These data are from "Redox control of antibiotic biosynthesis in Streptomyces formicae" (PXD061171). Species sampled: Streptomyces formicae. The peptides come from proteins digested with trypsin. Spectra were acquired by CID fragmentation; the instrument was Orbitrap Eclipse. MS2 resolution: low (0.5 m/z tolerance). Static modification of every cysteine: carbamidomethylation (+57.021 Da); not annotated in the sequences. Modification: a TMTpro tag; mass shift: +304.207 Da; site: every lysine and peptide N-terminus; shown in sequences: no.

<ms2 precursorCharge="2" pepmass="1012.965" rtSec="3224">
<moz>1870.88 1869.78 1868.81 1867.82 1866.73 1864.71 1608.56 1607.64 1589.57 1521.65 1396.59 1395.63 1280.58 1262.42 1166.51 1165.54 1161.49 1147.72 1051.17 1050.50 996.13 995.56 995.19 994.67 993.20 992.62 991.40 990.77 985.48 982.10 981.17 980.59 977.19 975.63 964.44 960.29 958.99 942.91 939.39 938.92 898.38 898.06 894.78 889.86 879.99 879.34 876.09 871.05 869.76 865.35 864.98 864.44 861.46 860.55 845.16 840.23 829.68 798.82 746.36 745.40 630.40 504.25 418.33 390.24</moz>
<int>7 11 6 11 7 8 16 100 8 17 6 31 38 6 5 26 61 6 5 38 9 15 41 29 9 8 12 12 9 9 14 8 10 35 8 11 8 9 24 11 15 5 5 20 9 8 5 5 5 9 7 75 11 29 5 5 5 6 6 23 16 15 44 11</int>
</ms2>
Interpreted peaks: y4 = 504.25, y8 = 864.44, y10 = 1050.50, y11 = 1165.54, y12 = 1280.58, y13 = 1395.63, y15 = 1607.64, b1 = 418.33, b3 = 630.40, b4 = 745.40, b5 = 860.55, b6 = 975.63, b8 = 1161.49, b12 = 1521.65, b14 2+ = 889.86, b15 2+ = 939.39, y12-H2O = 1262.42, y15-H2O = 1589.57, a1 = 390.24, b4 13C = 746.36, b5 13C = 861.46, y11 13C = 1166.51, y13 13C = 1396.59, y15 13C = 1608.56
Putative peptide: LPDDDDADSSGETRVE [0.99]
Modifications: only the fixed ones | Formula: C75[13C]7H130N20[15N]2O37 | Monoisotopic mass: 2023.9143 Da | Share of listed intensity explained: 63% | Cleavages seen: 9 of 15 | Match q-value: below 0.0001 | Protein: Alkaline shock protein 23 (KY5_6522c, A0A291QIA6) | Species: Streptomyces formicae | Observed mass: 2023.915 Da